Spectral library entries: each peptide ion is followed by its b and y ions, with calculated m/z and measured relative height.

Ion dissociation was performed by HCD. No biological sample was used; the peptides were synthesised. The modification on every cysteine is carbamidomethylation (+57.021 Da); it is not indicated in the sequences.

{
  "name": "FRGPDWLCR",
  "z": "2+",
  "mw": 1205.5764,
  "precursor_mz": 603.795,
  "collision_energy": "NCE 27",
  "mass": [175.12,304.18,335.15,361.20,448.23,452.21,516.74,530.26,573.28,634.31,759.36,846.39,872.44,903.41,1032.47,1059.52],
  "RelativeIntensity": [19,14,3,6,2,3,4,4,89,100,7,7,12,44,11,4],
  "assignment": ["y1","b2","y2","b3","y3","y7^2","b8^2","y8^2","b5","y4","b6","y6","b7","y7","b8","y8"]
}

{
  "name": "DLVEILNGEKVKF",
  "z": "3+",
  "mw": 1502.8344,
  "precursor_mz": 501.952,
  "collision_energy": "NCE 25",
  "mass": [166.09,229.12,294.18,328.19,411.23,457.23,467.77,521.34,524.31,588.83,638.37,707.41,821.45,934.54,1047.62],
  "RelativeIntensity": [5,52,5,9,3,3,11,2,22,67,100,3,6,6,2],
  "assignment": ["y1","b2","y2","b3","y7^2","b4","y8^2","y4","y9^2","y10^2","y11^2","y6","y7","y8","y9"]
}

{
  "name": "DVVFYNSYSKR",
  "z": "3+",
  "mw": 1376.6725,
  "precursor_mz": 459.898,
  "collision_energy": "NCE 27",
  "mass": [175.12,215.10,277.16,303.21,314.17,320.67,377.70,390.25,532.76,553.31,582.30,640.34,738.35,754.38,917.45,1064.52],
  "RelativeIntensity": [12,66,2,2,8,4,13,8,100,14,93,31,3,40,36,5],
  "assignment": ["y1","b2","y4^2","y2","b3","y5^2","y6^2","y3","y8^2","y4","y9^2","y5","b6","y6","y7","y8"]
}

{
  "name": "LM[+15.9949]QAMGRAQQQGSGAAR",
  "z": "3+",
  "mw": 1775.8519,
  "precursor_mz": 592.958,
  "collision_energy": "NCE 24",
  "mass": [261.13,389.19,460.22,518.27,566.27,593.81,630.30,646.33,659.33,694.84,758.87,801.88],
  "RelativeIntensity": [23,6,6,6,3,26,3,6,23,26,100,3],
  "assignment": ["b2","b3","b4","y6","b10^2","y12^2","b11^2","y7","y13^2","y14^2","y15^2","b16^2"]
}

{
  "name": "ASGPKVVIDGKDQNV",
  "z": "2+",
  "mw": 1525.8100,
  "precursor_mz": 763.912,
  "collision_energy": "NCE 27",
  "mass": [118.09,159.08,232.13,313.15,360.19,441.25,475.21,526.81,540.31,584.32,603.31,639.38,648.35,656.37,660.33,684.88,705.37,728.39,752.47,775.36,867.49,888.44,924.51,987.51,1052.61,1086.58,1167.64,1214.67,1295.70],
  "RelativeIntensity": [2,2,16,4,18,17,14,3,73,41,3,58,100,25,63,40,90,16,63,42,70,42,14,56,31,19,23,3,5],
  "assignment": ["y1","b2","y2","b4","y3","b5","y4","b11^2","b6","b12^2","y5","b7","b13^2","y12^2","y6","y13^2","b14^2","y14^2","b8","y7","b9","y8","b10","y9","b11","y10","b12","y11","b13"]
}

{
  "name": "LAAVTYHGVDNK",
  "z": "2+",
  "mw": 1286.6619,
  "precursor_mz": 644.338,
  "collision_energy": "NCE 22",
  "mass": [147.11,185.13,256.17,261.16,355.23,376.18,456.28,467.22,475.25,516.76,532.27,552.28,587.80,619.34,669.33,756.40,813.43,832.39,912.49,933.44,1027.52,1032.51,1103.55,1141.56,1174.59],
  "RelativeIntensity": [7,25,43,75,24,16,9,8,2,33,27,100,42,7,30,18,4,33,15,87,68,20,27,9,3],
  "assignment": ["y1","b2","b3","y2","b4","y3","b5","y8^2","y4","y9^2","y5","y10^2","y11^2","b6","y6","b7","b8","y7","b9","y8","b10","y9","y10","b11","y11"]
}

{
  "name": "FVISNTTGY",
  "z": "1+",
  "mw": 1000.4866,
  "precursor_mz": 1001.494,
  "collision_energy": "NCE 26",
  "mass": [182.08,239.10,247.14,340.15,360.23,441.20,447.26,555.24,561.30,642.27,662.35,755.36,763.40,820.42],
  "RelativeIntensity": [6,6,78,36,55,26,37,38,33,83,100,75,46,41],
  "assignment": ["y1","y2","b2","y3","b3","y4","b4","y5","b5","y6","b6","y7","b7","b8"]
}

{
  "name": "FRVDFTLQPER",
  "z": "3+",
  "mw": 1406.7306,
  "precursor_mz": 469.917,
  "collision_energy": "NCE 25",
  "mass": [175.12,201.11,265.14,304.16,321.68,383.70,401.21,440.24,518.27,529.27,642.36,665.34,743.40,766.39,879.47,1007.53],
  "RelativeIntensity": [10,12,1,2,2,7,100,3,8,46,15,16,1,49,21,4],
  "assignment": ["y1","y3^2","y4^2","y2","y5^2","b6^2","y3","b7^2","b4","y4","y5","b5","y6","b6","b7","b8"]
}